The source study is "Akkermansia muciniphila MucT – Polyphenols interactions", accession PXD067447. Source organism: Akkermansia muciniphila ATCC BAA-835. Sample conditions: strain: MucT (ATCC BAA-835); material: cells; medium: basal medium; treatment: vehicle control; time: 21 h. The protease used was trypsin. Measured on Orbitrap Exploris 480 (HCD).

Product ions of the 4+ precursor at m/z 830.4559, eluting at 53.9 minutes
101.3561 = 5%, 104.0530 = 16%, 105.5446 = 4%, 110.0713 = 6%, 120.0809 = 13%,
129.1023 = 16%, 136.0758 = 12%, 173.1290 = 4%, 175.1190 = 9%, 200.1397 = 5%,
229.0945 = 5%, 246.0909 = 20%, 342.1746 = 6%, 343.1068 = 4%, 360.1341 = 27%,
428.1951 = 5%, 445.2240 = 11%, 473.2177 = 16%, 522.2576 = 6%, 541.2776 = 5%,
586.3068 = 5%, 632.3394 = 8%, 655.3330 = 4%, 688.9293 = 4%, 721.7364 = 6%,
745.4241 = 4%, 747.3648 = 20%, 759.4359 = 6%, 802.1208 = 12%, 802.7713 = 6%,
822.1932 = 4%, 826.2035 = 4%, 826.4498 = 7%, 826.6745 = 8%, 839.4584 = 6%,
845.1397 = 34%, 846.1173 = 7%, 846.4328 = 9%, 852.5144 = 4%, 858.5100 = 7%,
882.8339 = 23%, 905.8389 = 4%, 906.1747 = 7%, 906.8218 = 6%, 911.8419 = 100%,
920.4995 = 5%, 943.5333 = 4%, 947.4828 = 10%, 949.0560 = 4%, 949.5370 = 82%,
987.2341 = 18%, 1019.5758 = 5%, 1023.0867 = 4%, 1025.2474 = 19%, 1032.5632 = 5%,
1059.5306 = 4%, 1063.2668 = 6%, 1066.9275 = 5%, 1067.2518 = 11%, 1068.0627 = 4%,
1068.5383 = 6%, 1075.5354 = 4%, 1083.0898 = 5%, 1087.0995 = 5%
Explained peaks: 175.1190: y_1; 747.3648: y_6; 846.4328: y_7; 947.4828: y_8; 1075.5354: y_10; 632.3394: b_5; 745.4241: b_6; 858.5100: b_7; 949.0560: b_16++; 1087.0995: b_18++; 1059.5306: y_19-NH3++; 120.0809: F immonium
Assignment: FQDKILIVNLSQLERVFEAGATVDENTLR
Chance of being right: 0.90
Also possible: none
Chemical formula: C147H240N40O47
Mass error: +9.8 ppm
Bonds covered: 10 of 28
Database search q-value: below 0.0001
From protein: Large ribosomal subunit protein uL15 (rplO, B2UQM8)
Location: 72-100
Species: Akkermansia muciniphila
Measured neutral mass: 3317.794 Da